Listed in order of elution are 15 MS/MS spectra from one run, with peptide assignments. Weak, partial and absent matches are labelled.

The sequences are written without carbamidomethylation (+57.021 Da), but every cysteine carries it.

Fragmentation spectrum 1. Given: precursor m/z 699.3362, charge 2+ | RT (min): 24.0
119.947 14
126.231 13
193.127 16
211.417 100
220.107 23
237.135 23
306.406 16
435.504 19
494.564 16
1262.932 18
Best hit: VHAGEITNENGEK (60%)
Identified fragments: b2 (237.135)

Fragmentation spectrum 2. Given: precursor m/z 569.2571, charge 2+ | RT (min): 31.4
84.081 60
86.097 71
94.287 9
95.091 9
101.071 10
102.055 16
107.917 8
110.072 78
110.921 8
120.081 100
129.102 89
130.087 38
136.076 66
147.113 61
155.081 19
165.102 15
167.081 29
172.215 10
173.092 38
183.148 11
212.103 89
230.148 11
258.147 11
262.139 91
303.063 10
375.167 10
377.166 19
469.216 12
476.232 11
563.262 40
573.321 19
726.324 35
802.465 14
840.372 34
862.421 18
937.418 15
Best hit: EAPNYSVDDK (99%)
Order not fixed by the main ion series: E1-A2
Identified fragments: Imm-K-NH3 (84.081), a1 (102.055), y1-H2O (129.102), y1-NH3 (130.087), Imm-Y (136.076), y1 (147.113), a2 (173.092), internal PN (212.103), y2 (262.139), internal PNY (375.167), y3 (377.166), y8++ (469.216), y4 (476.232), y5 (563.262), y6 (726.324), y7 (840.372), y8 (937.418)

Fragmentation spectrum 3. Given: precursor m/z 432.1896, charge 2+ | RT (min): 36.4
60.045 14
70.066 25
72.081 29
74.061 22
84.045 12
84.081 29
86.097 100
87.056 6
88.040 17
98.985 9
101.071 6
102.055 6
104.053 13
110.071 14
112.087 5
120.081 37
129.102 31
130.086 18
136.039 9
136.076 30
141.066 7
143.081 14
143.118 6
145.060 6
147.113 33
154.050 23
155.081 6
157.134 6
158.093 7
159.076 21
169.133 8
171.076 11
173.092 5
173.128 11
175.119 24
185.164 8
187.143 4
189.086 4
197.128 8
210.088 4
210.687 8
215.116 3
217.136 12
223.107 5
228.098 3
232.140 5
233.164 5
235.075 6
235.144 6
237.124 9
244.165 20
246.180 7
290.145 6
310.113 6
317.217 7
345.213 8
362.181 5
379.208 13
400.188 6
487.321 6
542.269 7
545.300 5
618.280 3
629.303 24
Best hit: SM(ox)SYFGR (99%)
Order not fixed by the main ion series: S1-M2
Identified fragments: a1 (60.045), Imm-M (104.053), Imm-R-NH3 (112.087), Imm-F (120.081), Imm-Y (136.076), y1-NH3 (158.093), b2-CH4SO (171.076), y1 (175.119), y2-NH3 (215.116), y2 (232.140), b2 (235.075), y3-NH3 (362.181), y3 (379.208), precursor-CH4SO++ (400.188), y4 (542.269), y5 (629.303)

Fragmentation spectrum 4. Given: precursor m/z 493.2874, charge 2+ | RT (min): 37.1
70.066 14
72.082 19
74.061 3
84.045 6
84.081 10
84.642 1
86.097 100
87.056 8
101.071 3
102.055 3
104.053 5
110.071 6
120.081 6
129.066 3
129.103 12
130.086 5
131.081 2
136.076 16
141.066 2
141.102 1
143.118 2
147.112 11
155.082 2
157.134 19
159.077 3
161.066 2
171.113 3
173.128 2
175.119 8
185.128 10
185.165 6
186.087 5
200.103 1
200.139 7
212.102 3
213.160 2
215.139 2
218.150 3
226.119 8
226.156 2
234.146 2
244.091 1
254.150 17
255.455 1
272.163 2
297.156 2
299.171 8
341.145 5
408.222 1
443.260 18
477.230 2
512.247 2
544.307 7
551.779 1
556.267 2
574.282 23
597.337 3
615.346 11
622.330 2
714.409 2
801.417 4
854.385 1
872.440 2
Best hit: GTLVATPQAK (99%)
Order not fixed by the main ion series: G1-T2, P7-Q8
Identified fragments: Imm-P (70.066), Imm-V (72.082), Imm-T (74.061), Imm-Q-NH3 (84.045), Imm-K-NH3 (84.081), Imm-L/I (86.097), Imm-Q (101.071), y1-H2O (129.103), y1-NH3 (130.086), a2 (131.081), b2-H2O (141.066), internal VA-CO (143.118), y1 (147.112), b2 (159.077), internal VA (171.113), internal LV-CO (185.165), internal QA (200.103), y2-H2O (200.139), internal LV (213.160), internal TL (215.139), y2 (218.150), internal PQ (226.119), b3-H2O (254.150), b3 (272.163), internal PQA (297.156), y6-H2O++ (299.171), y4 (443.260), y5 (544.307), y6-H2O (597.337), y6 (615.346), y7 (714.409)

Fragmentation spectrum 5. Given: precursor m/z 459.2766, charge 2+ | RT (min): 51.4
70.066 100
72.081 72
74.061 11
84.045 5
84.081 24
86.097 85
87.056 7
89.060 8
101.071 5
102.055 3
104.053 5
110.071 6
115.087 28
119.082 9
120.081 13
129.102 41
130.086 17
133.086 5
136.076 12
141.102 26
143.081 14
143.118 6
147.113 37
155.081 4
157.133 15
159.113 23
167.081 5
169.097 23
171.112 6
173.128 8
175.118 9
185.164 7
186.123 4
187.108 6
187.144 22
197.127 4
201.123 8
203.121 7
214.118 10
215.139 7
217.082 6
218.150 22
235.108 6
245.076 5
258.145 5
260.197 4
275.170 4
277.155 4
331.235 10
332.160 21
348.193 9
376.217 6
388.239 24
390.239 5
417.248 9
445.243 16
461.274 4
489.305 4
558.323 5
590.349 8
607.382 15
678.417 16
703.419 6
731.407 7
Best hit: AAPAYIIAK (99%)
Order not fixed by the main ion series: Y5-I6
Identified fragments: Imm-P (70.066), Imm-K-NH3 (84.081), Imm-L/I (86.097), a2 (115.087), y1-H2O (129.102), y1-NH3 (130.086), Imm-Y (136.076), internal AP-CO (141.102), b2 (143.081), y1 (147.113), internal AP (169.097), y2-NH3 (201.123), y2 (218.150), internal AY (235.108), internal YI (277.155), y3 (331.235), internal PAY (332.160), internal AYI (348.193), y7++ (388.239), internal YII (390.239), internal PAYI (445.243), internal AYII (461.274), internal PAYII (558.323), y5-NH3 (590.349), y5 (607.382), y6 (678.417)

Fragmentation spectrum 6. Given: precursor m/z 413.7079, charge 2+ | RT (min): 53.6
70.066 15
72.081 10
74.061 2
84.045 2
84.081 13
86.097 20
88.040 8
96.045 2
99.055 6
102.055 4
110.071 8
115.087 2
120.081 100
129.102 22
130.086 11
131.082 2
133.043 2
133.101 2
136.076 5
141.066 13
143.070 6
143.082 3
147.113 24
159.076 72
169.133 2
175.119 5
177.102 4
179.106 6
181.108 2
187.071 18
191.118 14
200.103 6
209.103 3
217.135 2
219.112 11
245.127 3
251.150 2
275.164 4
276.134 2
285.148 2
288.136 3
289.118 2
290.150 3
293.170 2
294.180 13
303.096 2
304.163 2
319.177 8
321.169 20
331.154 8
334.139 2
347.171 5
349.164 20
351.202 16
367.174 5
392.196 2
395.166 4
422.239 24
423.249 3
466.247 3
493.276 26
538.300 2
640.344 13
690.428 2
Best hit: DAFAAGFK (99%)
Order not fixed by the main ion series: D1-A2
Identified fragments: Imm-K-NH3 (84.081), a1 (88.040), internal AA-CO (115.087), Imm-F (120.081), y1-H2O (129.102), y1-NH3 (130.086), internal AA (143.082), y1 (147.113), a2 (159.076), b2 (187.071), internal AF-CO (191.118), internal AAG (200.103), internal AF (219.112), internal AGF (276.134), internal AFA (290.150), y2 (294.180), b3 (334.139), internal FAAG (347.171), y3 (351.202), y4 (422.239), y4 isotope (423.249), y5 (493.276), y6 (640.344)

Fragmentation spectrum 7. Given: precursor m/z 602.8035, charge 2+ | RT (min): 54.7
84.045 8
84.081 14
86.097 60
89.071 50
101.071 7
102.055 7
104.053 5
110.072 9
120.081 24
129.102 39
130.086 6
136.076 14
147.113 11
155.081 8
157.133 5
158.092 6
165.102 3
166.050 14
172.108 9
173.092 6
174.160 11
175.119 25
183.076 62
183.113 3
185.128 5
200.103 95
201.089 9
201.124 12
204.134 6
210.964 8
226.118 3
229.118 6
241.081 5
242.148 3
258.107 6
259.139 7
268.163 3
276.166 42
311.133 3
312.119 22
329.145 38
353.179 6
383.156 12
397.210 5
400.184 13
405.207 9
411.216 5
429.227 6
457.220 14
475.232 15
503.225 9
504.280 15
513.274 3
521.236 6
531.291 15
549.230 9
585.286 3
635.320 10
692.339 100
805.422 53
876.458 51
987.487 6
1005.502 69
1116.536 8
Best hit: AQEALGMVETR (99%)
Order not fixed by the main ion series: A1-Q2
Identified fragments: Imm-E-H2O (84.045), Imm-L/I (86.097), Imm-Q (101.071), Imm-E (102.055), Imm-M (104.053), internal AL-CO (157.133), y1-NH3 (158.092), a2 (172.108), internal EA-CO (173.092), y1 (175.119), b2-NH3 (183.076), internal AL (185.128), b2 (200.103), internal EA (201.089), internal VE-CO (201.124), internal VE (229.118), internal ALG (242.148), internal QE (258.107), y2-NH3 (259.139), y2 (276.166), b3-H2O (311.133), b3-NH3 (312.119), b3 (329.145), b4-NH3 (383.156), b4 (400.184), y3 (405.207), y4 (504.280), y5 (635.320), y6 (692.339), y7 (805.422), y8 (876.458), y9-H2O (987.487), y9 (1005.502), y10-NH3 (1116.536)

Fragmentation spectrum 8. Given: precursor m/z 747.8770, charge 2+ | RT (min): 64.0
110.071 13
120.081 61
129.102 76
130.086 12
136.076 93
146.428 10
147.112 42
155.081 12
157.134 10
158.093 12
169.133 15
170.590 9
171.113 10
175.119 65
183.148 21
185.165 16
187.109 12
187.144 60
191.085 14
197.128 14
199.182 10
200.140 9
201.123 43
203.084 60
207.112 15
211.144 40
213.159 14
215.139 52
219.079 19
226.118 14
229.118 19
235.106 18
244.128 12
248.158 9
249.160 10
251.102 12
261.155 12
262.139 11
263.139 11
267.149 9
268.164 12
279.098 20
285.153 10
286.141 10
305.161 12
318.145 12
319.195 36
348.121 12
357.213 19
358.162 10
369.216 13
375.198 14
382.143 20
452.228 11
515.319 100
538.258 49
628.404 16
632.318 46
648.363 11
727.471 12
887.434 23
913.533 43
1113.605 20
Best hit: AYM(ox)AEGEVLPVATK (99%)
Order not fixed by the main ion series: A1-Y2, A4-E5, G6-E7, P10-V11
Identified fragments: y1-H2O (129.102), y1-NH3 (130.086), Imm-Y (136.076), y1 (147.112), a2 (207.112), b2 (235.106), y2 (248.158), internal PVA (268.164), internal GEV (286.141), b3-CH4SO (318.145), y3 (319.195), internal M(ox)AE (348.121), internal PVAT (369.216), b3 (382.143), y5 (515.319), y6 (628.404), y7 (727.471), y9 (913.533), y11 (1113.605)

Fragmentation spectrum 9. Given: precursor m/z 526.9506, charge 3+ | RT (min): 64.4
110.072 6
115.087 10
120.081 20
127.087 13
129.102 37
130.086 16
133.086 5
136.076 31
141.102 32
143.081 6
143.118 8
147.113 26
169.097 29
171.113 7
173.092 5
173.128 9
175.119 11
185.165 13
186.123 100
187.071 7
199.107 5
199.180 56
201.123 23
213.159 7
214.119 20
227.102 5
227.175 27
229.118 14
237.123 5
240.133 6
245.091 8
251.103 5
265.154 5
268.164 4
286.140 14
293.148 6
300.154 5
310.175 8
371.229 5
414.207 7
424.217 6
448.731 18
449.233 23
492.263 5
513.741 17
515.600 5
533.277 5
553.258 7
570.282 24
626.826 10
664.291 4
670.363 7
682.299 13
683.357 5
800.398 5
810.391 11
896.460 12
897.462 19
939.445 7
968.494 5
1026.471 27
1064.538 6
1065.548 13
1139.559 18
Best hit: NVLILSEKEENYK (99%)
Order not fixed by the main ion series: N1-V2
Identified fragments: y1-H2O (129.102), y1-NH3 (130.086), Imm-Y (136.076), y1 (147.113), a2 (186.123), b2 (214.119), y2-NH3 (293.148), y2 (310.175), y3 (424.217), y8++ (513.741), y4 (553.258), y9++ (570.282), y10++ (626.826), y5-H2O (664.291), y5 (682.299), y11++ (683.357), y6 (810.391), y7 (939.445), y8 (1026.471), y9 (1139.559)

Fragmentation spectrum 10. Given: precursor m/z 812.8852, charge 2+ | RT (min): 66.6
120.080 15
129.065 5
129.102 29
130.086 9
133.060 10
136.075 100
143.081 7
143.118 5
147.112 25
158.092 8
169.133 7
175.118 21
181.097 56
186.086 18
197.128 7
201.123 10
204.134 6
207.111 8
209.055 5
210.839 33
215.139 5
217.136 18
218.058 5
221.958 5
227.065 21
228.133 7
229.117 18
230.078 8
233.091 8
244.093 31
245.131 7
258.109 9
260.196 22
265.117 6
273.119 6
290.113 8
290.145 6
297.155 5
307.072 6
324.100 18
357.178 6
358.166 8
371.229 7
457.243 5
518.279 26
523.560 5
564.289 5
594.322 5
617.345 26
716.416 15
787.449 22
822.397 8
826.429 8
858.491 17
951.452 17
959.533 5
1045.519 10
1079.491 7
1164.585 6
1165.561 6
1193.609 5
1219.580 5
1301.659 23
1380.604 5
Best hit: YCGGNNTAAVVEEIK (99%)
Order not fixed by the main ion series: Y1-C2
Identified fragments: y1-H2O (129.102), y1-NH3 (130.086), Imm-Y (136.075), y1 (147.112), y2 (260.196), b2 (324.100), internal NTAA (358.166), y3-H2O (371.229), y4 (518.279), y11++ (594.322), y5 (617.345), y6 (716.416), y7 (787.449), y8 (858.491), y9 (959.533), y13 (1301.659)

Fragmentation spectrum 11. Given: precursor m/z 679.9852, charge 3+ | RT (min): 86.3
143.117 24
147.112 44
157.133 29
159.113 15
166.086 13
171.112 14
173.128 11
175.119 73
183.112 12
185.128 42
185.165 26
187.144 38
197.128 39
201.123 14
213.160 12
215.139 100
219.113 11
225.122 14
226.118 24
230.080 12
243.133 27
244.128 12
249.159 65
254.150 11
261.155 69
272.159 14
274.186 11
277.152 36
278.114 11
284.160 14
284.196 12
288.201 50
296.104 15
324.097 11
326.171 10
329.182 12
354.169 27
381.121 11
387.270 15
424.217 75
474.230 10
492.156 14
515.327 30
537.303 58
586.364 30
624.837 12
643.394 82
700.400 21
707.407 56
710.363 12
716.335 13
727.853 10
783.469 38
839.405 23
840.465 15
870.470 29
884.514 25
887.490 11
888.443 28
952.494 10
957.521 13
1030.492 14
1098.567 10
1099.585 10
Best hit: IASVANCYECYGIIYNK (99%)
Order not fixed by the main ion series: I1-A2, V4-C7, Y8-E9, G12-I13
Identified fragments: y1 (147.112), a2 (157.133), b2 (185.128), y2-NH3 (244.128), b3-H2O (254.150), y2 (261.155), b3 (272.159), internal GII (284.196), internal ASVA (329.182), internal CYG (381.121), y3 (424.217), y4 (537.303), y6 (707.407), b7 (716.335), y7 (870.470), y8 (1030.492)

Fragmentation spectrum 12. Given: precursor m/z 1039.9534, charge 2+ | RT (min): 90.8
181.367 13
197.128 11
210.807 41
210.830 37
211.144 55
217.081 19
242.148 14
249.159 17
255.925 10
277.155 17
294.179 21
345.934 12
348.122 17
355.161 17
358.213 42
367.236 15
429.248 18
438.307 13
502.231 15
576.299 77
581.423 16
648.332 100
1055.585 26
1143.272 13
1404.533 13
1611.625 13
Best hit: TDMTQFTSEDQFPQEFK (90%)
Order not fixed by the main ion series: T1-D2, T4-F12, P13-E15, F16-K17
Identified fragments: b2 (217.081), y2-NH3 (277.155), y2 (294.179), b3 (348.122), internal PQE (355.161), internal FPQE (502.231), y5 (648.332)

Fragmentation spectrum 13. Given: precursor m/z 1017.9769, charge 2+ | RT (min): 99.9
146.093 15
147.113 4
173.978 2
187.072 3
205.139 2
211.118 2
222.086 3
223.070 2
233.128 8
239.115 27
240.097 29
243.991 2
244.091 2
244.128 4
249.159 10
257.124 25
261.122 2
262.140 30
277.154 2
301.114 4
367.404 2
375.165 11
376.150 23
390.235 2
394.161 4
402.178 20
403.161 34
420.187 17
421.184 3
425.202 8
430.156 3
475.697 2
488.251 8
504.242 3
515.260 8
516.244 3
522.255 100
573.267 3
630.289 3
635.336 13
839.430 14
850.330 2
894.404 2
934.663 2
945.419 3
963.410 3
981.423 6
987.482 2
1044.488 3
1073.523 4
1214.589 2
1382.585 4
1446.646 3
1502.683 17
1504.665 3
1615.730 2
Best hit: QQYIGGGEESFGFLPYDK (99%)
Order not fixed by the main ion series: G5-E9, S10-F11, G12-F13
Identified fragments: y1 (147.113), internal GE (187.072), internal PY-CO (233.128), b2-H2O (239.115), b2-NH3 (240.097), internal GGE (244.091), y2-H2O (244.128), internal YI-CO (249.159), b2 (257.124), internal PY (261.122), y2 (262.140), internal YI (277.154), internal GGGE (301.114), internal PYD (376.150), b3-H2O (402.178), b3-NH3 (403.161), b3 (420.187), b3 isotope (421.184), y3 (425.202), y4-H2O (504.242), b4-H2O (515.260), b4-NH3 (516.244), y4 (522.255), b5-NH3 (573.267), b6-NH3 (630.289), y5 (635.336), y7 (839.430), y9 (1073.523), b13-H2O (1382.585), y14 (1502.683)

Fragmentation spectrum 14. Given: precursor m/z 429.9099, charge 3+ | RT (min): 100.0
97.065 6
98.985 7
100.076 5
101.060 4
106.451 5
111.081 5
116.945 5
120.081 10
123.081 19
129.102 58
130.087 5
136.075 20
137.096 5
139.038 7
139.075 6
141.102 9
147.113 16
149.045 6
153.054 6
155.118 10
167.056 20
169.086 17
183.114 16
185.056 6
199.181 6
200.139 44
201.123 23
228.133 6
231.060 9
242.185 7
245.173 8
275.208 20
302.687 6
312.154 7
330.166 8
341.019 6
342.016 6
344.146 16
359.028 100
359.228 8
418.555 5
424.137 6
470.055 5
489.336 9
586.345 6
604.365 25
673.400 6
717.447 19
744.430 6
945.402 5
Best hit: NLDDLLDTLKK (99%)
Order not fixed by the main ion series: N1-L2, D3-L5, T8-L9
Identified fragments: y1-H2O (129.102), y1-NH3 (130.087), y1 (147.113), a2 (200.139), b2 (228.133), y4++ (245.173), y2 (275.208), y5++ (302.687), internal LDT-H2O (312.154), internal LDT (330.166), internal LDD (344.146), y6++ (359.228), y4 (489.336), y5-H2O (586.345), y5 (604.365), y6 (717.447)

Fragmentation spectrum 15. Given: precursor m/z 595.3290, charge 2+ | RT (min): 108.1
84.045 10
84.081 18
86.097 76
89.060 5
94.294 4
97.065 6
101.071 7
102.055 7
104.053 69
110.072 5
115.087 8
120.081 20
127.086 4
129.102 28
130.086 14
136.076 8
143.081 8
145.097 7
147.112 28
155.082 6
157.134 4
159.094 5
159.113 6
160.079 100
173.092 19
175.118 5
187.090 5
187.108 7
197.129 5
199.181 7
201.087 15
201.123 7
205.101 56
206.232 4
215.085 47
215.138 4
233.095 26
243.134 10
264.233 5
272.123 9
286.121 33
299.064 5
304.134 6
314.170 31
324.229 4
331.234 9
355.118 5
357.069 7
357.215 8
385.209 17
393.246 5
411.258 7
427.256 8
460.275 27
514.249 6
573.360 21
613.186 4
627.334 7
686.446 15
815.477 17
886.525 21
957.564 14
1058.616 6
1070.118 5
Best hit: MTAAEIIEAIK (99%)
Order not fixed by the main ion series: A9-I10
Identified fragments: Imm-E-H2O (84.045), Imm-K-NH3 (84.081), Imm-L/I (86.097), Imm-E (102.055), Imm-M (104.053), internal AA-CO (115.087), y1-H2O (129.102), y1-NH3 (130.086), internal AA (143.081), internal TA-CO (145.097), y1 (147.112), internal TA-H2O (155.082), internal TA (173.092), internal AE (201.087), a2 (205.101), b2-H2O (215.085), internal EI-CO (215.138), b2 (233.095), internal EI (243.134), internal AAE (272.123), b3-H2O (286.121), b3 (304.134), internal AEI (314.170), y3 (331.234), internal AAEI (385.209), internal AEII (427.256), y4 (460.275), y5 (573.360), y6 (686.446), y7 (815.477), y8 (886.525), y9 (957.564), y10 (1058.616)

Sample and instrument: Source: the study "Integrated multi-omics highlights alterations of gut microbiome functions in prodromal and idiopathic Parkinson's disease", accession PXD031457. Sample details: organism: human gut metagenome; material: feces. The proteins underwent trypsin digestion. Analysis was carried out on Q Exactive HF.